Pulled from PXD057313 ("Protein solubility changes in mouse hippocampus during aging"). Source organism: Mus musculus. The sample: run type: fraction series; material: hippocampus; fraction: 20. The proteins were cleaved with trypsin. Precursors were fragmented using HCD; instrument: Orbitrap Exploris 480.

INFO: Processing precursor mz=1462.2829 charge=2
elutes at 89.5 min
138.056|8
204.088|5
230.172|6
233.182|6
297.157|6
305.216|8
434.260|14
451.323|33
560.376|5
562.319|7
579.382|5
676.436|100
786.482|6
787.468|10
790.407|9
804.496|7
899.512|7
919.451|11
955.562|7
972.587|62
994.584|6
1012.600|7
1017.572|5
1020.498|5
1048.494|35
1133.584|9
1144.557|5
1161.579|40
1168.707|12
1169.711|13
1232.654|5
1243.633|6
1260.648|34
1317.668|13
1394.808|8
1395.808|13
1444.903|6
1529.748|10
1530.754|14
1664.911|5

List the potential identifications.
[TMTpro]-EQGGNEELVGPDPEPVPAQPQK[TMTpro]
Match confidence: 99%

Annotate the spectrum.
676.44  y3
972.59  y6
1161.58  b8
1048.49  b7
1260.65  b9
451.32  y1
1530.75  b12 M+1
434.26  b1
1169.71  y8 M+1
1317.67  b10
1395.81  y10 M+1
1168.71  y8
919.45  b6
787.47  y4-17
1529.75  b12
790.41  b5
1133.58  a8
1394.81  y10
305.22  cleaved tag
804.50  y4
562.32  b2
955.56  y6-17
297.16  internal PAQ
1243.63  b9-17
786.48  y4-18
579.38  y2
1144.56  b8-17
1020.50  a7
1232.65  a9

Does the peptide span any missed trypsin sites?
Count: 0.

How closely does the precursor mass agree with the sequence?
From the calculated m/z, 1462.2683, an error of +10.0 ppm follows.